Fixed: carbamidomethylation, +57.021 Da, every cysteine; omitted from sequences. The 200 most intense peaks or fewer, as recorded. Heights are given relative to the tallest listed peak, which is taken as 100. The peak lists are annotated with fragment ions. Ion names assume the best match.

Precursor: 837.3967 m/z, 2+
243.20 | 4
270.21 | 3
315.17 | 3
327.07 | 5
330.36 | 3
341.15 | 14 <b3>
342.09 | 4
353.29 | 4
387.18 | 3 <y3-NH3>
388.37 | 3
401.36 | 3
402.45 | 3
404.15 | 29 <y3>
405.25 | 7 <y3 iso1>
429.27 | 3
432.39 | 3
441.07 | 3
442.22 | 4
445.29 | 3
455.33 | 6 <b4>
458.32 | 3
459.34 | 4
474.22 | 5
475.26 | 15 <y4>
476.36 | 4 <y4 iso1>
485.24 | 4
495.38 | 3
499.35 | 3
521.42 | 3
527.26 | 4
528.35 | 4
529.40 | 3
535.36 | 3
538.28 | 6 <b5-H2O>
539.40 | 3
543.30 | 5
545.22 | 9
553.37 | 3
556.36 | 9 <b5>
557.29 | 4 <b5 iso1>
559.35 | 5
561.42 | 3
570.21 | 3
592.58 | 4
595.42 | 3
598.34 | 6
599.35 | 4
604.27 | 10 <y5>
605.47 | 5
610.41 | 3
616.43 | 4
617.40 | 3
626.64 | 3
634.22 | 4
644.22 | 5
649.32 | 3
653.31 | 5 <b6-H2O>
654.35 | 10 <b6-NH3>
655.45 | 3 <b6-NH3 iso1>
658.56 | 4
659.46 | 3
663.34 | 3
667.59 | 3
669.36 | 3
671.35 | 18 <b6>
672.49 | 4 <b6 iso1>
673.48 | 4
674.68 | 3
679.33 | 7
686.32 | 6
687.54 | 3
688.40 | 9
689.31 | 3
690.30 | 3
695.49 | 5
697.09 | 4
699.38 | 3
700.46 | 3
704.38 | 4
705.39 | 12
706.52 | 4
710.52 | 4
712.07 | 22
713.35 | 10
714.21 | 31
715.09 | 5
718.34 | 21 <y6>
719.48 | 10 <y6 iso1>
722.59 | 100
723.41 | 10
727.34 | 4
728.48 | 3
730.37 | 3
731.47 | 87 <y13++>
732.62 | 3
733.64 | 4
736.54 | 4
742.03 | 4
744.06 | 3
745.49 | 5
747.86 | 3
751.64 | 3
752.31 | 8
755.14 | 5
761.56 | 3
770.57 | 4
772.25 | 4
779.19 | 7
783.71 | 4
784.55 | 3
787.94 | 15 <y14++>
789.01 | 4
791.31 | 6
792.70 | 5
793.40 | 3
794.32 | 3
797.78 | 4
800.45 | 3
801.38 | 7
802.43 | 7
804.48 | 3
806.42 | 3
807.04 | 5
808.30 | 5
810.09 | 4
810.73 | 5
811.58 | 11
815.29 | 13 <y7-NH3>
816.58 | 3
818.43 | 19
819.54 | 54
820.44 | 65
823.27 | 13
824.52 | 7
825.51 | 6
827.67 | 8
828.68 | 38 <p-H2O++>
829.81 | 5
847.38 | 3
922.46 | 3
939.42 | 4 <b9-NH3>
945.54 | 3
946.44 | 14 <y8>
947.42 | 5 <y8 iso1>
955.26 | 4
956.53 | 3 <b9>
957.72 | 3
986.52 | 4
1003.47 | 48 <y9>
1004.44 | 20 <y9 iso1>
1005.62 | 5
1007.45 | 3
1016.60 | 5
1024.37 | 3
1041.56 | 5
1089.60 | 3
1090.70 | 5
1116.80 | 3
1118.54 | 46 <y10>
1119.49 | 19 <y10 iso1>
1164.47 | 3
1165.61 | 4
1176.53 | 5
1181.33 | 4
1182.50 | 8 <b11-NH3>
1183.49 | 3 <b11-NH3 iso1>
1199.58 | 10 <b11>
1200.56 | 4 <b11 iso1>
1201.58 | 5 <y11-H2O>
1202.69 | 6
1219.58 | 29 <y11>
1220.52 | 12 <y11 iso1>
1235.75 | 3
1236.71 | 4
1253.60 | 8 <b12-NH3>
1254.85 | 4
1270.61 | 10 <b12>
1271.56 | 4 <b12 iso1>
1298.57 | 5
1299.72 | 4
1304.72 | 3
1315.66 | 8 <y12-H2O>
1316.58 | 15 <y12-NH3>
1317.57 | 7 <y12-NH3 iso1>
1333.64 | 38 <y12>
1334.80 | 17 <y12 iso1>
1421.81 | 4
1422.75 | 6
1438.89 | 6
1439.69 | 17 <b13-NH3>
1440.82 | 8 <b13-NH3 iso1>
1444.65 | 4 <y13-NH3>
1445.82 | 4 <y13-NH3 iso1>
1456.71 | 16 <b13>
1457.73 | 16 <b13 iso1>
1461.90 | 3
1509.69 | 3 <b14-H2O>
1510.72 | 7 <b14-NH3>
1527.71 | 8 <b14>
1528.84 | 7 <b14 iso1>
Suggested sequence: VIQNTDGNNNEAWAK - high, 99%
Monoisotopic mass: 1672.7805 Da
Error: -1.0 ppm
Share of listed intensity explained: 46%
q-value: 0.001
Protein: Serotransferrin (TF, Q29443)
Species: Bos taurus
Stretches of unproven order: none

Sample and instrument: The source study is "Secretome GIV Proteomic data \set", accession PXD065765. Biological source: Grouper iridovirus. Grouper kidney cells infected with GIV (MOI 0.1, 24 h); supernatant filtered through 0.1 µm, concentrated on 3 kDa centrifugal filters, trypsin digested; label-free LC-MS/MS on LTQ Orbitrap Velos. Sample details: strain: grouper kidney (GK) cell line; material: culture supernatant (secretome); treatment: Grouper iridovirus infection; dose: MOI 0.1; time: 24 hours post infection; extract: 0.1 µm filtered, 3 kDa concentrated supernatant proteins. The proteins underwent trypsin digestion. Fragmentation by CID; spectra measured on LTQ Orbitrap Velos. Fragment m/z values are accurate only to about 0.5.